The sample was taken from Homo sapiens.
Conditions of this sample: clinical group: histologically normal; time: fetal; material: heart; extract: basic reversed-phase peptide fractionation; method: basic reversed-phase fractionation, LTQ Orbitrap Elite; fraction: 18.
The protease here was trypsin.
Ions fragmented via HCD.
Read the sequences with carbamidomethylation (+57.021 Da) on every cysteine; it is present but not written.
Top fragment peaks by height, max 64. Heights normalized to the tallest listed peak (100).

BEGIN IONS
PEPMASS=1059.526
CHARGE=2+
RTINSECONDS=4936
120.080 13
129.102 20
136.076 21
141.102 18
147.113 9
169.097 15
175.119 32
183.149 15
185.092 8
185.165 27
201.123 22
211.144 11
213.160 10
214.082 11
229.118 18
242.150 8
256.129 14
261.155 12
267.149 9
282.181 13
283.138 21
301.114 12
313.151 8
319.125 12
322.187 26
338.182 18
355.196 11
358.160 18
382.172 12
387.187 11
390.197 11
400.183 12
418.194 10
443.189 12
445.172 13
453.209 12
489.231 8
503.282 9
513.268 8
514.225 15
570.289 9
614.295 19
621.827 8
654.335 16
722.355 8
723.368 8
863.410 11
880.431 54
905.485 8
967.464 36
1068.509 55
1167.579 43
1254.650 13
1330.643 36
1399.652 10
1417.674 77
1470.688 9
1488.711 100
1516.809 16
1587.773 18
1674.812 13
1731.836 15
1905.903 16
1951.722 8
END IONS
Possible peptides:
- VISSGSVASYVTSPQ[Deamidated]GFQFR | fairly confident, 90%
- VISSGSVASYVTSPQGFQ[Deamidated]FR | doubtful, 5%
Positional isomers that this scan does not fully resolve.
Formula: C95H144N24O31
Calculated monoisotopic mass: 2117.0429 Da
Share of listed intensity explained: 60%
Bonds covered: 14 of 19
Measured neutral mass: 2117.037 Da
Fragment assignments for the first candidate: 1488.711 = y13 | 1417.674 = y12 | 1068.509 = y9 | 880.431 = y7 | 1167.579 = y10 | 967.464 = y8 | 1330.643 = y11 | 175.119 = y1 | 185.165 = a2 | 322.187 = y2 | 201.123 = int IS | 136.076 = imm. Y | 1587.773 = y14 | 654.335 = y5 | 1905.903 = y18 | 1731.836 = y16 | 120.080 = imm. F | 282.181 = b3-H2O | 1674.812 = y15 | 319.125 = int SSGS | 863.410 = y7-NH3 | 213.160 = b2 | 1399.652 = y12-H2O | 1470.688 = y13-H2O | 513.268 = b6-H2O | 185.092 = int SP